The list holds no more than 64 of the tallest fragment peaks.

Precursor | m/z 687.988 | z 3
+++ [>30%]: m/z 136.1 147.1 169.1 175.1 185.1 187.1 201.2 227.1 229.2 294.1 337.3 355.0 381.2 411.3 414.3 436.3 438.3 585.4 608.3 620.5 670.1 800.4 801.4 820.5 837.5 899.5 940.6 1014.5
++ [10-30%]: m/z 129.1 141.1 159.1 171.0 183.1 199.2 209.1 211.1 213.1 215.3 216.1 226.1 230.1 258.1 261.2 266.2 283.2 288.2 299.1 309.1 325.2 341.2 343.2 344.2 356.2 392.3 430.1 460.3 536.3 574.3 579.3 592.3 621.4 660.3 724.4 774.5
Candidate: LGGDVS[Phospho]PTQIDVSQFGSFK
Chance of being right: 0.75
Competing matches: LGGDVSPT[Phospho]QIDVSQFGSFK [0.20]
Positional isomers that this scan does not fully resolve.
Assigned peaks (first sequence): 147.1 y1 +K; 294.1 y2 +F; 381.2 y3 +S; 438.3 y4 +G; 585.4 y5 +F; 800.4 y7 +SQ; 899.5 y8 +V; 1014.5 y9 +D; 171.0 b2 +LG; 343.2 b4 +GD; 129.1 y1-H2O; 325.2 b4-H2O; 608.3 b7-H3PO4; 801.4 y7 isotope

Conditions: Derived from Mus musculus. Instrument used: Orbitrap Fusion Lumos. MS2 resolution: low (0.5 m/z tolerance).